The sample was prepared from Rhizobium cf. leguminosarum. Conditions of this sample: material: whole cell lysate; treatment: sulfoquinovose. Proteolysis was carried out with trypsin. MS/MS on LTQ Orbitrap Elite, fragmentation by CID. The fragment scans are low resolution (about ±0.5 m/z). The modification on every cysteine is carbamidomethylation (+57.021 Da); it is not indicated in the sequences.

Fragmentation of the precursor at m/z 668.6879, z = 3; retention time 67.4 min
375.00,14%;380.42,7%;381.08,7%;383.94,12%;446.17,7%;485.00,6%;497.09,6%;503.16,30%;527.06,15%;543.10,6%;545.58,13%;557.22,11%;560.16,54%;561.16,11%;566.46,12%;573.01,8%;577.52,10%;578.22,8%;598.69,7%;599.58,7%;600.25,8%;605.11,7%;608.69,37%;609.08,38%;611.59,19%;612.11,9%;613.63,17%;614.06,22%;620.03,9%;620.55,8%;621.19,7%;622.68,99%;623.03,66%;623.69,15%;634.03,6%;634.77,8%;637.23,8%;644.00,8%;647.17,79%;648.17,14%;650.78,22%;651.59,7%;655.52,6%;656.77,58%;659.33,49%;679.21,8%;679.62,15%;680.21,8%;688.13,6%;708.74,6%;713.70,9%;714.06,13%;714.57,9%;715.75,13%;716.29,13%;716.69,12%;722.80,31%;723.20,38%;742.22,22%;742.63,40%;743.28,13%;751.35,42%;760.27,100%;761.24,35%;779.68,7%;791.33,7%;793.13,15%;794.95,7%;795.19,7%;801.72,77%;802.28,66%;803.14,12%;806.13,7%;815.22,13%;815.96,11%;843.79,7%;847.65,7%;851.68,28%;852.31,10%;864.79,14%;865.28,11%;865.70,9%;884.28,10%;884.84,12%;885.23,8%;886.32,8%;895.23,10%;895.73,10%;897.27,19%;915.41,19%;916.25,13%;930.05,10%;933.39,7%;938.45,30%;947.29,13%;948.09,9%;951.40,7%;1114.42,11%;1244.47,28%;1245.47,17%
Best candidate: GASSVTAYITHGVLSGGAVTR
Chance of being right: 99%
Not ruled out: none
Mods: none | Formula: C86H142N26O29 | Calculated mass: 2003.0436 Da | Share of listed intensity explained: 42% | Cleavages seen: 13 of 20
Annotated peaks: {"375.00": "y3", "446.17": "y4", "503.16": "y5 or b6", "560.16": "y6", "561.16": "y6 M+1", "578.22": "y12++", "622.68": "b13++", "634.77": "y13++", "647.17": "y7", "648.17": "y7 M+1", "679.21": "b14++", "713.70": "b15-H2O++", "715.75": "y14++", "723.20": "b15++", "751.35": "y15++ or b16++", "760.27": "y8", "761.24": "y8 M+1", "779.68": "b17++", "801.72": "y16++", "815.22": "b18++", "864.79": "b19++", "915.41": "b20++", "933.39": "b10-H2O", "938.45": "y19++", "951.40": "b10", "1244.47": "b13", "1245.47": "b13 M+1"}